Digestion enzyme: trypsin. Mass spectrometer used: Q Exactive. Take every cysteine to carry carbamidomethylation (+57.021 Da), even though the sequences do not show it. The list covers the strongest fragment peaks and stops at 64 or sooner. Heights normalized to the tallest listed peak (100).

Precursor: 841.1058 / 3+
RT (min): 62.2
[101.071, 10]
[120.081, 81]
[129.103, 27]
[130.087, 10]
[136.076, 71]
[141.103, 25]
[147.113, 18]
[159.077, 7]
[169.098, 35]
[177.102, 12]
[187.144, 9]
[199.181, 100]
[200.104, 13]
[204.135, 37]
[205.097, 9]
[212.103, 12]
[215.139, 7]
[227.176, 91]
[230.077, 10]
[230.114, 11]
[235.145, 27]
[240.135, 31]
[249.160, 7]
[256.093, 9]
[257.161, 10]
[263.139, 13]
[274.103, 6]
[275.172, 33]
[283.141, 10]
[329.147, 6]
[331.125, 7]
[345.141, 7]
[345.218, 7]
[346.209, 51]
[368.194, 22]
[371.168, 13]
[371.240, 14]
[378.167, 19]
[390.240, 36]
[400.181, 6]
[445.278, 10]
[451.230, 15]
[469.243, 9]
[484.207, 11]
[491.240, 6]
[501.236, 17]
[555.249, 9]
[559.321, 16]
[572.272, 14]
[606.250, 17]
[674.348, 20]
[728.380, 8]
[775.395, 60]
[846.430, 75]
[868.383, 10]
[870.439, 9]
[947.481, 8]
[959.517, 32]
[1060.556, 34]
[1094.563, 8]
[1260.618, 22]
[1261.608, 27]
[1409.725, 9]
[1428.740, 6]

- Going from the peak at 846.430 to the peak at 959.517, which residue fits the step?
  The gap is 113.087, which matches leucine or isoleucine (L/I), residue mass 113.084.

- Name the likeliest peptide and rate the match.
  IIYVDSAANFPAAQTLATDNVAAGK, 99%

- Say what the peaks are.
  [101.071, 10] Q immonium
[120.081, 81] F immonium
[129.103, 27] y1-H2O
[130.087, 10] y1-NH3
[136.076, 71] Y immonium
[141.103, 25] internal-PA-CO
[147.113, 18] y1
[159.077, 7] internal-SA
[169.098, 35] internal-PA
[177.102, 12] none
[187.144, 9] internal-TL-CO
[199.181, 100] a2
[200.104, 13] internal-AQ
[204.135, 37] y2
[205.097, 9] none
[212.103, 12] internal-QT-H2O
[215.139, 7] internal-TL
[227.176, 91] b2
[230.077, 10] internal-DN
[230.114, 11] internal-QT
[235.145, 27] internal-YV-CO
[240.135, 31] internal-PAA
[249.160, 7] none
[256.093, 9] internal-DSA-H2O
[257.161, 10] y3-H2O
[263.139, 13] internal-YV
[274.103, 6] internal-DSA
[275.172, 33] y3
[283.141, 10] none
[329.147, 6] internal-DNV
[331.125, 7] internal-TDN
[345.141, 7] internal-DSAA
[345.218, 7] none
[346.209, 51] y4
[368.194, 22] internal-PAAQ
[371.168, 13] none
[371.240, 14] none
[378.167, 19] internal-YVD
[390.240, 36] b3
[400.181, 6] internal-DNVA
[445.278, 10] y5
[451.230, 15] none
[469.243, 9] internal-PAAQT
[484.207, 11] none
[491.240, 6] none
[501.236, 17] none
[555.249, 9] none
[559.321, 16] y6
[572.272, 14] none
[606.250, 17] none
[674.348, 20] y7
[728.380, 8] none
[775.395, 60] y8
[846.430, 75] y9
[868.383, 10] none
[870.439, 9] none
[947.481, 8] b9
[959.517, 32] y10
[1060.556, 34] y11
[1094.563, 8] b10
[1260.618, 22] none
[1261.608, 27] none
[1409.725, 9] none
[1428.740, 6] none

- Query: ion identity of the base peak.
  m/z 199.181 is due to a2, that is, the first 2 residues (II), charge 1+, minus CO.

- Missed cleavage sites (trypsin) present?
  None.

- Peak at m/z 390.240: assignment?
  Ion b3 is the peak at m/z 390.240: the first 3 residues (IIY), charge 1+.